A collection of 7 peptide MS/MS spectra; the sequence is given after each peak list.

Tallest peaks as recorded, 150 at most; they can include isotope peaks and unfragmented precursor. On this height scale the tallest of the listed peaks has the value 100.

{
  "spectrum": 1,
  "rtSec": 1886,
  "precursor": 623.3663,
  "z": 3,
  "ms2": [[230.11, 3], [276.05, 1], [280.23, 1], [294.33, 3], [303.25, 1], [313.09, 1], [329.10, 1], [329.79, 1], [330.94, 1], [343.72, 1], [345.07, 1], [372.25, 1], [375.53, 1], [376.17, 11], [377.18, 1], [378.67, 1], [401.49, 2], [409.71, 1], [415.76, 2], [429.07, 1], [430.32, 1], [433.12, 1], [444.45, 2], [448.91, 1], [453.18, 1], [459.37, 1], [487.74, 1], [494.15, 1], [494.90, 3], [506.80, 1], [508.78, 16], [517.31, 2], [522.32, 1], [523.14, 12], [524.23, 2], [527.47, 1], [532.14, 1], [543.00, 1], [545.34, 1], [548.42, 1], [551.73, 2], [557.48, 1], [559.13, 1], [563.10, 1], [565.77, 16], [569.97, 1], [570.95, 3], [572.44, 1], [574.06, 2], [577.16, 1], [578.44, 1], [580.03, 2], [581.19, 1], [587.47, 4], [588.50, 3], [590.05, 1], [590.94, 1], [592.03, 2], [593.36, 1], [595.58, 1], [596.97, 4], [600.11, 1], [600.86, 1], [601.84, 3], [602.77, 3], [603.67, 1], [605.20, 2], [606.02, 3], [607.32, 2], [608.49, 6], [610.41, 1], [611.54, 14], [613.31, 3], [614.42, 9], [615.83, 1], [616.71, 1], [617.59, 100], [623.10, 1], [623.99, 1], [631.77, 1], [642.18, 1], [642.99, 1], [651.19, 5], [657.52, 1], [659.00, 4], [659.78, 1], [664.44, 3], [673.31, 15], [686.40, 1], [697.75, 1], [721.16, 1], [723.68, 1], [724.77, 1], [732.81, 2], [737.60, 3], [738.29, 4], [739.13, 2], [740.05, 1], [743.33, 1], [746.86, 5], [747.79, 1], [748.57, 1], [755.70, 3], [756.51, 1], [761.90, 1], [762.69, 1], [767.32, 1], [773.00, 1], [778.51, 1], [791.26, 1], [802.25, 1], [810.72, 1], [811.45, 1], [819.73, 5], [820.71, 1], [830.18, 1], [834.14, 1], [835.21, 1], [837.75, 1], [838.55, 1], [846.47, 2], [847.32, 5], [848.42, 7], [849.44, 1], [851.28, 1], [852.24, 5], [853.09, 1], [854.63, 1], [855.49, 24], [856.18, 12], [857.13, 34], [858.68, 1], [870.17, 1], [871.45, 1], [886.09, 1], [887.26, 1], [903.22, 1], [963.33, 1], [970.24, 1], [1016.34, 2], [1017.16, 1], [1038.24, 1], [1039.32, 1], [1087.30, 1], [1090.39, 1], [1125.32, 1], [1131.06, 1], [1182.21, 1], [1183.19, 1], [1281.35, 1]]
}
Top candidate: (tmt)-K(tmt)VGSGENNTFK(tmt), near certain, 99%
Mods: a TMT 6/10/11-plex tag on the N-terminus, a TMT 6/10/11-plex tag on K1 and a TMT 6/10/11-plex tag on K11 | Molecular formula: C74[13C]12H141N18[15N]3O24 | Precursor mass error: -0.1 ppm | Measured neutral mass: 1867.077 Da
Peaks accounted for: b1++ at 294.33, y1 at 376.17, y1 isotope at 377.18, b5++ at 444.45, b6++ at 508.78, y2 at 523.14, y2 isotope at 524.23, b7++ at 565.77, b1 at 587.47, y9++ at 592.03, p-H2O+++ at 617.59, b9-H2O++ at 664.44, b9++ at 673.31, y4 at 738.29, y4 isotope at 739.13, b10++ at 746.86, y5 at 852.24, y5 isotope at 853.09

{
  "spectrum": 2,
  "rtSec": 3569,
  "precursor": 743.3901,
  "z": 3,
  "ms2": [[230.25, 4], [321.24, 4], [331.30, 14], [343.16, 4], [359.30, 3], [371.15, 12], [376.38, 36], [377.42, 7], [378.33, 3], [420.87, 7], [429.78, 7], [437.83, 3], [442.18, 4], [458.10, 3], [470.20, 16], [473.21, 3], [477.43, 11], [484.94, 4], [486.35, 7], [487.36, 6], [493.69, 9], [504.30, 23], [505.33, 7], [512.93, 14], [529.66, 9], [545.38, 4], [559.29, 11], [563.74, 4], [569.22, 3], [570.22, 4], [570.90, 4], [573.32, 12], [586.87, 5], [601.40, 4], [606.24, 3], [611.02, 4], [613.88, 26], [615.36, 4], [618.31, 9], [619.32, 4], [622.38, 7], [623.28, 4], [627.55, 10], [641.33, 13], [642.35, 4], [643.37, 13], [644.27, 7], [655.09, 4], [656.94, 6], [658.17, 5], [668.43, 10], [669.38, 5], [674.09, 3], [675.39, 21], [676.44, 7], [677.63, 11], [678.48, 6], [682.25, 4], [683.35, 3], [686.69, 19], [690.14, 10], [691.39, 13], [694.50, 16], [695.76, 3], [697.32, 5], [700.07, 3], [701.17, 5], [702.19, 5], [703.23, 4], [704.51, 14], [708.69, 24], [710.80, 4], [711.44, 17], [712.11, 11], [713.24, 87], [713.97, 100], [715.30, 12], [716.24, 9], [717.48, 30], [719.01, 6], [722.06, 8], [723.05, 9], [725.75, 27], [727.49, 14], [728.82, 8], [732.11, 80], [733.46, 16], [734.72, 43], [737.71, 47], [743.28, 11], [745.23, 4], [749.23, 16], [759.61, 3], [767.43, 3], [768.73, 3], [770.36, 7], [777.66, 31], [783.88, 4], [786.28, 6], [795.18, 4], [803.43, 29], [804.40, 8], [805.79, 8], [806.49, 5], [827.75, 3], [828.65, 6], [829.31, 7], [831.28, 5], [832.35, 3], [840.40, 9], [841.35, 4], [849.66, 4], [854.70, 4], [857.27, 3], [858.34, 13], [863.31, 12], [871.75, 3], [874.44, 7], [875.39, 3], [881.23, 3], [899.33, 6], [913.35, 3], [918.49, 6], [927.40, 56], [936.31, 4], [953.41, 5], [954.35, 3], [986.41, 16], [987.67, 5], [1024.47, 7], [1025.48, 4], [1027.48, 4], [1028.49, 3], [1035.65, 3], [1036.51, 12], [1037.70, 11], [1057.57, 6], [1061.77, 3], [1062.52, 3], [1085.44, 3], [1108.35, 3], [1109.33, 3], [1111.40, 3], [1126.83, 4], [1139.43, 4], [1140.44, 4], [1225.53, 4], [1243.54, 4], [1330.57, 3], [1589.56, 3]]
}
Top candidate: (tmt)-TPPGEELADSQAAGGNQK(tmt), near certain, 99%
Mods: a TMT 6/10/11-plex tag on the N-terminus and a TMT 6/10/11-plex tag on K18 | Molecular formula: C88[13C]8H156N24[15N]2O34 | Precursor mass error: -0.1 ppm | Measured neutral mass: 2227.148 Da
Peaks accounted for: b1 at 331.30, y1 at 376.38, y1 isotope at 377.42, b7++ at 477.43, y2 at 504.30, y2 isotope at 505.33, b8++ at 512.93, y9++ at 545.38, b10++ at 613.88, y3 at 618.31, y3 isotope at 619.32, y4 at 675.39, y4 isotope at 676.44, b12-H2O++ at 704.51, b5 at 711.44, b12++ at 713.24, y5-NH3 at 715.30, y5 at 732.11, p-H2O+++ at 737.71, b13++ at 749.23, b14++ at 777.66, y6 at 803.43, y6 isotope at 804.40, b6 at 840.40, b6 isotope at 841.35, b16++ at 863.31, y7 at 874.44, y7 isotope at 875.39, b17++ at 927.40, b7 at 953.41, b7 isotope at 954.35, b8 at 1024.47, b8 isotope at 1025.48, b9 at 1139.43, b9 isotope at 1140.44

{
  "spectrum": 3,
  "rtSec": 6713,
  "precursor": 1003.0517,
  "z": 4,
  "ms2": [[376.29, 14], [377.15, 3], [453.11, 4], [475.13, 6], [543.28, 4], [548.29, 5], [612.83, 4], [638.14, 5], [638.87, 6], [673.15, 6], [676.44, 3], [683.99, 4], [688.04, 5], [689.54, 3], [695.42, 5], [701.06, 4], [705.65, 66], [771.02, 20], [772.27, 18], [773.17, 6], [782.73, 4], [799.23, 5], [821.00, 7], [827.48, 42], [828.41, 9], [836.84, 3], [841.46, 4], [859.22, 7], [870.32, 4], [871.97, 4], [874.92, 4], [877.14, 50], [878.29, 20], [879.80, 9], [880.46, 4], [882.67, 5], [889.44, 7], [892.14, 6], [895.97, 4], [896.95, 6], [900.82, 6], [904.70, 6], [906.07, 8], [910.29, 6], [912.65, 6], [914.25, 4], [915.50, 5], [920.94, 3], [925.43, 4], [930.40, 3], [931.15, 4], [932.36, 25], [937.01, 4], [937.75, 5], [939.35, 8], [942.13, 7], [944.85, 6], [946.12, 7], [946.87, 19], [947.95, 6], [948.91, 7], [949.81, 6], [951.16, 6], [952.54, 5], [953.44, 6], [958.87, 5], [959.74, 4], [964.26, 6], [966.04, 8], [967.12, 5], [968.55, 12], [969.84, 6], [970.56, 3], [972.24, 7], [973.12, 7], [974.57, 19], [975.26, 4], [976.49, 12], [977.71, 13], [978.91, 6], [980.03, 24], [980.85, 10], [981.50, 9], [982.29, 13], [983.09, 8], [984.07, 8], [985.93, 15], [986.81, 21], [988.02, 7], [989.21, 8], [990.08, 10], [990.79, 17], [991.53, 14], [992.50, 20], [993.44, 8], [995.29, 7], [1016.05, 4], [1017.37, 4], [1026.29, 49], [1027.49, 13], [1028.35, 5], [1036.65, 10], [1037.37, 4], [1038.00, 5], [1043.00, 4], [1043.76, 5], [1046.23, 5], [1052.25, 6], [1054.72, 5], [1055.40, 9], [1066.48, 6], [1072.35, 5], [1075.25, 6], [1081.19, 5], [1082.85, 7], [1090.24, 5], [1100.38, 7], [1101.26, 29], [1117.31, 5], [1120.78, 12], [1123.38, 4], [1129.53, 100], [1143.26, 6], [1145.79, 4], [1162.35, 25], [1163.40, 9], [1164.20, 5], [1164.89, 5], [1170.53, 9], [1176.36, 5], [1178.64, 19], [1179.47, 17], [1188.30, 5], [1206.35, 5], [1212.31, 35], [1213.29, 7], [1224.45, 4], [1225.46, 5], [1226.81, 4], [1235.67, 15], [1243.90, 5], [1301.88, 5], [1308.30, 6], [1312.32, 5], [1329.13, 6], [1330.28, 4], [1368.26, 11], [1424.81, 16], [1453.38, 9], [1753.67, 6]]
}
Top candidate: (tmt)-LAETGAPLLEQGMIVGQLSLADALIIGNC(cam)NNQVK(tmt), very likely, 90%
Mods: a TMT 6/10/11-plex tag on the N-terminus, carbamidomethylation on C29 and a TMT 6/10/11-plex tag on K34 | Molecular formula: C169[13C]8H300N44[15N]2O54S2 | Precursor mass error: -0.4 ppm | Measured neutral mass: 4008.178 Da
Peaks accounted for: y1 at 376.29, y1 isotope at 377.15, b3 at 543.28, b12++ at 705.65, b13++ at 771.02, b14++ at 827.48, b15++ at 877.14, y16++ at 980.03, b8 at 982.29, b8 isotope at 983.09, y6 at 991.53, b18++ at 1026.29, y17++ at 1036.65, y19++ at 1129.53, y8 at 1162.35, y8 isotope at 1163.40, y20++ at 1178.64, y21++ at 1235.67, b25++ at 1368.26, b26++ at 1424.81

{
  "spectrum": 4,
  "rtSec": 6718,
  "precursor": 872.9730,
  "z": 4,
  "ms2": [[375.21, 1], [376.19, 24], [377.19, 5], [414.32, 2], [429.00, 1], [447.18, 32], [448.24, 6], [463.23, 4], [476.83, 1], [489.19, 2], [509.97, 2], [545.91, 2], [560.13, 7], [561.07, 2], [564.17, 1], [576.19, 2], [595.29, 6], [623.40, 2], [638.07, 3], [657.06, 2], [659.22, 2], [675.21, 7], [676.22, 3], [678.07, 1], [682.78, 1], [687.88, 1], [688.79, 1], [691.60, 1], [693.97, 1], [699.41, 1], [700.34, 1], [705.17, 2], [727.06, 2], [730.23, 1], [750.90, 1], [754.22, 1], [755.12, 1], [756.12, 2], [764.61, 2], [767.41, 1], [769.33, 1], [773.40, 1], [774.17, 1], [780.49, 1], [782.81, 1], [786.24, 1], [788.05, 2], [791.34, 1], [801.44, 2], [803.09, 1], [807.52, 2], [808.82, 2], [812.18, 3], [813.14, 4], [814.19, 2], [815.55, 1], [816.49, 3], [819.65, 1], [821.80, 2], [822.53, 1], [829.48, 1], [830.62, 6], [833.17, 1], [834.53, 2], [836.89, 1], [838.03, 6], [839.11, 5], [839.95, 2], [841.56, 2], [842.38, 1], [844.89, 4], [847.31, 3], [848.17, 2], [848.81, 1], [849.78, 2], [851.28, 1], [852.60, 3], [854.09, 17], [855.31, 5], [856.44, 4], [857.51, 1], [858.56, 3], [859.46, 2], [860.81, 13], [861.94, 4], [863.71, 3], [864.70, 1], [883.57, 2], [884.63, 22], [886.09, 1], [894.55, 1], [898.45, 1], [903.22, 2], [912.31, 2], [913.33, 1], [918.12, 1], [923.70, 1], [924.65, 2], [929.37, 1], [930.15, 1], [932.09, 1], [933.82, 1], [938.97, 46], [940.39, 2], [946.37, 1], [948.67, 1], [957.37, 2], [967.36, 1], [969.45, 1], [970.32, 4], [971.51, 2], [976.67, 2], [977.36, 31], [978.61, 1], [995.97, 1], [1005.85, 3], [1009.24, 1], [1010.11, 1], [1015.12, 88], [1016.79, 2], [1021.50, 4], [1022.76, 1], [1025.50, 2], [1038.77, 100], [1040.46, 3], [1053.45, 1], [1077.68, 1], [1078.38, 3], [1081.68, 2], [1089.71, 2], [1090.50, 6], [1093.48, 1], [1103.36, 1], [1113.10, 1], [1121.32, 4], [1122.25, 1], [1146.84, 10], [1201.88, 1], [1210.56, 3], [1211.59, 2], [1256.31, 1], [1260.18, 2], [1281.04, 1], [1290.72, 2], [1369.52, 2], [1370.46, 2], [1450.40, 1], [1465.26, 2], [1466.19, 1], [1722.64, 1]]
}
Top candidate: (tmt)-ALPGDSSLPTDVQLVTQQVIQC(cam)AYDIAK(tmt), very likely, 90%
Mods: a TMT 6/10/11-plex tag on the N-terminus, carbamidomethylation on C22 and a TMT 6/10/11-plex tag on K28 | Molecular formula: C148[13C]8H256N36[15N]2O49S | Precursor mass error: -0.3 ppm | Measured neutral mass: 3487.863 Da
Peaks accounted for: y1 at 376.19, y1 isotope at 377.19, y2 at 447.18, y2 isotope at 448.24, y3 at 560.13, y3 isotope at 561.07, y4 at 675.21, y4 isotope at 676.22, b14++ at 812.18, b16++ at 912.31, b8 at 970.32, b8 isotope at 971.51, b18++ at 1040.46, b20++ at 1146.84, b21++ at 1210.56, b25++ at 1465.26

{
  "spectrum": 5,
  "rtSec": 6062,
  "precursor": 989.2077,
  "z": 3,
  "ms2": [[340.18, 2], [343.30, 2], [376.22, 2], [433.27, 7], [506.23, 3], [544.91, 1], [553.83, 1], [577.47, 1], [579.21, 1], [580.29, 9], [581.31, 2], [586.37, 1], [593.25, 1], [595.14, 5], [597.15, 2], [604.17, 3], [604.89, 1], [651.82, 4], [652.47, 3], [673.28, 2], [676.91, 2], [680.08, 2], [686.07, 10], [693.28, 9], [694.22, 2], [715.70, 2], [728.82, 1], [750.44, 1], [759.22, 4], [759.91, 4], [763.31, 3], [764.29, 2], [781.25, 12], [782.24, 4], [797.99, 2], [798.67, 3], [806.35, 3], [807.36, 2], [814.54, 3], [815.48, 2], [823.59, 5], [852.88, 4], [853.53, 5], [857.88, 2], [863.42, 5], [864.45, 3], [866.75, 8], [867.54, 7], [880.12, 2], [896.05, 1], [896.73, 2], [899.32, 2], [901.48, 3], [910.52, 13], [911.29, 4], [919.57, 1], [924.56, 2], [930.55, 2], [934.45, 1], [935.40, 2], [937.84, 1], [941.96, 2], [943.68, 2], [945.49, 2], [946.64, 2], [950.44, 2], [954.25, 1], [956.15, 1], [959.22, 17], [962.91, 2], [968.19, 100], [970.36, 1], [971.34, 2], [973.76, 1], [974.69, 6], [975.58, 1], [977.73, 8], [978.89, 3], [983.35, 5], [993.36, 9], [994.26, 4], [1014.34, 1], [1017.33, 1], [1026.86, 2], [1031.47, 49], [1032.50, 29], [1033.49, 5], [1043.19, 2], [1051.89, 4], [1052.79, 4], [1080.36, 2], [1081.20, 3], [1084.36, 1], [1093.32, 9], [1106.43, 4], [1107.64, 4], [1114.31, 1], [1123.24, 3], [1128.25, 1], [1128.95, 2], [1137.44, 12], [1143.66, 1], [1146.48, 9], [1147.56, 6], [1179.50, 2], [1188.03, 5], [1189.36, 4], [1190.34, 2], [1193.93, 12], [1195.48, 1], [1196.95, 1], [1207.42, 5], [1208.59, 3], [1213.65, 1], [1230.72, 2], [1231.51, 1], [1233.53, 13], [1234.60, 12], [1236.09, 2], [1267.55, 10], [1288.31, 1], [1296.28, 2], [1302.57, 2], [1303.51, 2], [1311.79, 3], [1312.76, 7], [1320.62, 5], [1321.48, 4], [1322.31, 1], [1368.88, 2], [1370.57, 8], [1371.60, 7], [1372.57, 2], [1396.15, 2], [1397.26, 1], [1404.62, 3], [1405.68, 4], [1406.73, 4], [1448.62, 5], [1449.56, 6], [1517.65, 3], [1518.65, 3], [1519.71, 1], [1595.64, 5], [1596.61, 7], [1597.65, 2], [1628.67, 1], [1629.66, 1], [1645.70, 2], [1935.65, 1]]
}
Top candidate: (tmt)-LYSSTPDLTIQFHSDPAGLIFGK(tmt), near certain, 99%
Mods: a TMT 6/10/11-plex tag on the N-terminus and a TMT 6/10/11-plex tag on K23 | Molecular formula: C132[13C]8H215N29[15N]2O39 | Precursor mass error: +0.3 ppm | Measured neutral mass: 2964.601 Da
Peaks accounted for: y2 at 433.27, b2 at 506.23, y3 at 580.29, y3 isotope at 581.31, y11++ at 686.07, y4 at 693.28, y4 isotope at 694.22, y12++ at 759.22, b5-H2O at 763.31, b5-H2O isotope at 764.29, b5 at 781.25, b5 isotope at 782.24, y5 at 806.35, y5 isotope at 807.36, y6 at 863.42, y6 isotope at 864.45, b13++ at 866.75, b14++ at 910.52, b15-H2O++ or b15-NH3++ at 959.22, b15++ at 968.19, b7 at 993.36, b7 isotope at 994.26, y8 at 1031.47, y8 isotope at 1032.50, b17++ at 1051.89, b18++ at 1080.36, y18++ at 1093.32, b8 at 1106.43, b19++ at 1137.44, y9 at 1146.48, y9 isotope at 1147.56, b20++ at 1193.93, b9 at 1207.42, b9 isotope at 1208.59, y21++ at 1230.72, y10 at 1233.53, y10 isotope at 1234.60, b21++ at 1267.55, b10 at 1320.62, b10 isotope at 1321.48, y11 at 1370.57, y11 isotope at 1371.60, b11 at 1448.62, y12 at 1517.65, y12 isotope at 1518.65, b12 at 1595.64, b12 isotope at 1596.61

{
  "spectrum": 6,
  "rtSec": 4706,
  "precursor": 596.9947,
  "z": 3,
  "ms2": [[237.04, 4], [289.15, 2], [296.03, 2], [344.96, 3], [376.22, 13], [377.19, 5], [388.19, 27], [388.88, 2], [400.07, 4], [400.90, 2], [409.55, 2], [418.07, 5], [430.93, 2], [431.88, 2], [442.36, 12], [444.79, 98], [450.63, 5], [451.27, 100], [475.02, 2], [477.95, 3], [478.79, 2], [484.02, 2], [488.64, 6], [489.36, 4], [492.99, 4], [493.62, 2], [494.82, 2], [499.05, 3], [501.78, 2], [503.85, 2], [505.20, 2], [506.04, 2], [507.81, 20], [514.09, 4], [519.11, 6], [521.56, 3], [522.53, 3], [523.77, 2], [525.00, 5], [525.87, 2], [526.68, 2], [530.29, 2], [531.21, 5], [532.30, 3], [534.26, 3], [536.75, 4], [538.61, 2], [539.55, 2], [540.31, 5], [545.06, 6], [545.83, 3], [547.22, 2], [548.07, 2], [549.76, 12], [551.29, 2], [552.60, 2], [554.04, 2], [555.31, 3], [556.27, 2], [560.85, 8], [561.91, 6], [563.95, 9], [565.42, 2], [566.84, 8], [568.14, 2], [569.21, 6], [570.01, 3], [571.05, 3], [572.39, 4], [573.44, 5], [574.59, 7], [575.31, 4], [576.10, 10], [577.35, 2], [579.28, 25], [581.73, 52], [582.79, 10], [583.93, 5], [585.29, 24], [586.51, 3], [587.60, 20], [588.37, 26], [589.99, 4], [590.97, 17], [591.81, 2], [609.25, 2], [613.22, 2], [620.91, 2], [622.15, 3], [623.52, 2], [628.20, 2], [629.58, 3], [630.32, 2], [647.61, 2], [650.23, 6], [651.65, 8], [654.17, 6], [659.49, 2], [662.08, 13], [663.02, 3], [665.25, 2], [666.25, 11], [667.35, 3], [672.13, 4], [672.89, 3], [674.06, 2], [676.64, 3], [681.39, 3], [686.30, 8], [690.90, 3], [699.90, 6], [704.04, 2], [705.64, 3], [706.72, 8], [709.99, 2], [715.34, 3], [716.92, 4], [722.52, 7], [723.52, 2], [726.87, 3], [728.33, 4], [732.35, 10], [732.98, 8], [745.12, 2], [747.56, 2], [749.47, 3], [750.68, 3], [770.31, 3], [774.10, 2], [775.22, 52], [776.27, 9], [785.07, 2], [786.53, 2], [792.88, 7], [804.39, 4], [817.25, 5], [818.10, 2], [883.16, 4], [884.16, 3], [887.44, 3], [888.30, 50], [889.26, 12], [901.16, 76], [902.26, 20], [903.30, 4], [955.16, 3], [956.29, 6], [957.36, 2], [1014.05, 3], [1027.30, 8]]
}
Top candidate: (tmt)-ADFVIIPSEGIENR, near certain, 99%
Mods: a TMT 6/10/11-plex tag on the N-terminus | Molecular formula: C77[13C]4H130N19[15N]O25 | Precursor mass error: +0.1 ppm | Measured neutral mass: 1787.962 Da
Peaks accounted for: b5++ or a2 at 388.19, y3 at 418.07, b6++ at 444.79, y8++ at 451.27, y9++ at 507.81, y10++ at 563.95, p-H2O+++ at 590.97, b4 at 662.08, b4 isotope at 663.02, b5 at 775.22, b5 isotope at 776.27, b6 at 888.30, b6 isotope at 889.26, y8 at 901.16, y8 isotope at 902.26

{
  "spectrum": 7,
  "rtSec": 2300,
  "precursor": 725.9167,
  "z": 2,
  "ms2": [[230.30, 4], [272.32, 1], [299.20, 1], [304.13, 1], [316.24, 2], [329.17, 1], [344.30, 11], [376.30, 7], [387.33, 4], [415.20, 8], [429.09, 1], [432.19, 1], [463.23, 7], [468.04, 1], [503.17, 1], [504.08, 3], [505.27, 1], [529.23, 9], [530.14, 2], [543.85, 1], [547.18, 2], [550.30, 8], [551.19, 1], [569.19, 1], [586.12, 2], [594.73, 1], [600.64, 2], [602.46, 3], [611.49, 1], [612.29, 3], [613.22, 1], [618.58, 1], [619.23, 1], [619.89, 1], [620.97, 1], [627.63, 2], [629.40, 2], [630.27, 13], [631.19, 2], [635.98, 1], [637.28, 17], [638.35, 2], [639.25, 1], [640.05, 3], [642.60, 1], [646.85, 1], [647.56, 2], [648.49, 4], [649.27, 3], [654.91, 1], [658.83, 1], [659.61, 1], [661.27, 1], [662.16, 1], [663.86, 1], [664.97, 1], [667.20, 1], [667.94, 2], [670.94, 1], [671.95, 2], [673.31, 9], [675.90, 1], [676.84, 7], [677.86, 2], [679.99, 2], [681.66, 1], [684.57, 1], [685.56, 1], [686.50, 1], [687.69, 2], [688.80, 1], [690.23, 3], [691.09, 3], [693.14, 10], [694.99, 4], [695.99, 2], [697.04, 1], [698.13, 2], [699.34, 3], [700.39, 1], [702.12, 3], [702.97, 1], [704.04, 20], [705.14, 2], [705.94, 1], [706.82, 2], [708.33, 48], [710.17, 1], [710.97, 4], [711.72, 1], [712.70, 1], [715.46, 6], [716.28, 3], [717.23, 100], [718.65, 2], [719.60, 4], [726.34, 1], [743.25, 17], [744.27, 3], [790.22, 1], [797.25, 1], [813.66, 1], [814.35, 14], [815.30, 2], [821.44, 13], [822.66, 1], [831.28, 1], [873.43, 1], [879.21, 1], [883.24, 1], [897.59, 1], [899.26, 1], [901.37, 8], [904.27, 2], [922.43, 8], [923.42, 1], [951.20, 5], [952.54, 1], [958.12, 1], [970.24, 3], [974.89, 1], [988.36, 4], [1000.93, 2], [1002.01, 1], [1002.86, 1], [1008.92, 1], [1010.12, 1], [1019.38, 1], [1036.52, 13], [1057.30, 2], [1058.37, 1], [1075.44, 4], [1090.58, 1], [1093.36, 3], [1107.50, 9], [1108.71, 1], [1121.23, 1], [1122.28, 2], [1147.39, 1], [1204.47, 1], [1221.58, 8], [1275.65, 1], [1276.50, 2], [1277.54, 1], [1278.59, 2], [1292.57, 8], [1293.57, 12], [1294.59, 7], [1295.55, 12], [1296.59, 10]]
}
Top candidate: (tmt)-NANTIASSSK(tmt), near certain, 99%
Mods: a TMT 6/10/11-plex tag on the N-terminus and a TMT 6/10/11-plex tag on K10 | Molecular formula: C55[13C]8H109N15[15N]2O21 | Precursor mass error: -0.3 ppm | Measured neutral mass: 1449.819 Da
Peaks accounted for: b1 at 344.30, y1 at 376.30, a2 at 387.33, b2 at 415.20, y2 at 463.23, b3 at 529.23, b3 isotope at 530.14, y3 at 550.30, y3 isotope at 551.19, b4-H2O at 612.29, b4 at 630.27, b4 isotope at 631.19, y4 at 637.28, y4 isotope at 638.35, y5-H2O at 690.23, y5 at 708.33, p-H2O++ at 717.23, b5 at 743.25, b5 isotope at 744.27, b6 at 814.35, b6 isotope at 815.30, y6 at 821.44, b7 at 901.37, y7 at 922.43, y7 isotope at 923.42, b8 at 988.36, y8 at 1036.52, b9 at 1075.44, y9 at 1107.50

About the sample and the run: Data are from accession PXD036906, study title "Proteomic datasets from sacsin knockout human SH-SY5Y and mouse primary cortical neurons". The sample was obtained from Mus musculus. Cleavage enzyme: trypsin. Precursor fragmentation: CID. Low-resolution MS/MS; allow 0.5 m/z on fragment masses.